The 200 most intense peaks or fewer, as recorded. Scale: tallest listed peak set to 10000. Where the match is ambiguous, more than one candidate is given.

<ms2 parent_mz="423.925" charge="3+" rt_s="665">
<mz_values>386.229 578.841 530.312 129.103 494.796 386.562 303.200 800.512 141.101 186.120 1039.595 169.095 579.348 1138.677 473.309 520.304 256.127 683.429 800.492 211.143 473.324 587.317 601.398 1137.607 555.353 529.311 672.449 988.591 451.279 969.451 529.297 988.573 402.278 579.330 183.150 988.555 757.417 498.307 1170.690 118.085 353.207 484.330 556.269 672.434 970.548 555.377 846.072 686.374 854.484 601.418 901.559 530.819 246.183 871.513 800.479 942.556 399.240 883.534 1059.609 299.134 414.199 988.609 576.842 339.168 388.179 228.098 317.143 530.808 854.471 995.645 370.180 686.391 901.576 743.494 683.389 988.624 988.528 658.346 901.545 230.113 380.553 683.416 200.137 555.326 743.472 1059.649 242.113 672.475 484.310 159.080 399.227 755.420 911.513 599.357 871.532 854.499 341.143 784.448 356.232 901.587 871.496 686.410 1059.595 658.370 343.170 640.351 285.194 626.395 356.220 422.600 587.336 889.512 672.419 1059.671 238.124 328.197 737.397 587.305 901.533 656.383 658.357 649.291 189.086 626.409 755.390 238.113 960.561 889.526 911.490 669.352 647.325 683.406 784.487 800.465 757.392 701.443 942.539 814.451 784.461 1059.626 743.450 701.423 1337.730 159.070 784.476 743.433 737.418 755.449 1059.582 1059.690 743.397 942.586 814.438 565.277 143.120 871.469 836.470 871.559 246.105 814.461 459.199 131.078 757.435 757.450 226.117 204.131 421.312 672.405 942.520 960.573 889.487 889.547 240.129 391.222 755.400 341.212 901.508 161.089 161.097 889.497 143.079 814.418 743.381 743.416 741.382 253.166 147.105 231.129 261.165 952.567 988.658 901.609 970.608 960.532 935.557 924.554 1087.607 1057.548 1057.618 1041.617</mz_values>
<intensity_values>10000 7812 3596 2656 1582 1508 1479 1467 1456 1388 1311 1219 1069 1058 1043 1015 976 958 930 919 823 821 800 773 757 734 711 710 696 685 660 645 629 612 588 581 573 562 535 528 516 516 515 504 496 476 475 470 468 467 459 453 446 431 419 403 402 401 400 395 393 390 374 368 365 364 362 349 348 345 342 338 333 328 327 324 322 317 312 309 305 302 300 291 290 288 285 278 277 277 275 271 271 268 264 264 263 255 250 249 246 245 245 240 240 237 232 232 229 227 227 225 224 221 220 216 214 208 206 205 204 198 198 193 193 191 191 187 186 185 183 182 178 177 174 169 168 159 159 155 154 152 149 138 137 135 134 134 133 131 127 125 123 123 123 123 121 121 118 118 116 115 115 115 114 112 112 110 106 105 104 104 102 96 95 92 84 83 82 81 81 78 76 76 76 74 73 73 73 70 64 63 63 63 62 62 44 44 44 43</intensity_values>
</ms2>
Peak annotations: 118.09 = y1; 246.18 = y2; 303.20 = y3; 402.28 = y4; 473.31 = y5; 601.40 = y6; 672.43 = y7; 743.47 = y8; 800.49 = y9; 901.55 = y10; 451.28 = y10(2+); 988.57 = y11; 494.80 = y11(2+); 1059.61 = y12; 530.31 = y12(2+); 578.84 = y13(2+); 386.23 = y13(3+); 211.14 = b2; 669.35 = b8; 399.23 = b9(2+); 576.84 = b13(2+); 285.19 = y3-H2O; 883.53 = y10-H2O; 970.55 = y11-H2O; 1041.62 = y12-H2O; 1138.68 = y13-H2O; 183.15 = a2; 228.10 = internal STG-H2O; 230.11 = internal TGA; 238.11 = internal PAS-H2O; 246.11 = internal STG; 256.13 = internal PAS; 317.14 = internal ASTG; 328.20 = internal GAAK; 356.23 = internal KAVG; 414.20 = internal PASTG; 386.56 = y13(3+) isotope; 530.81 = y12(2+) isotope; 530.82 = y12(2+) isotope; 579.35 = y13(2+) isotope
Peptide: IPASTGAAKAVGKV (99%)
Explained intensity: 46%
Backbone bonds with an ion: 13 of 13
Organism: Homo sapiens
Measured neutral mass: 1268.753 Da
Stretches of unproven order: none

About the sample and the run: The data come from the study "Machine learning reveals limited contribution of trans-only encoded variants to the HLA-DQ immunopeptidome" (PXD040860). The sample is from Homo sapiens. Sample details: run type: fraction series; strain: IHW09075; material: HLA-homozygous B lymphoblastoid cells; medium: RPMI with 15% fetal bovine serum and sodium pyruvate; extract: HLA-DQ-bound peptides (SPVL3 antibody affinity eluate); fraction: RP-HPLC fraction 16. No protease digestion was performed before the peptides were measured. The instrument in this experiment was TripleTOF 5600.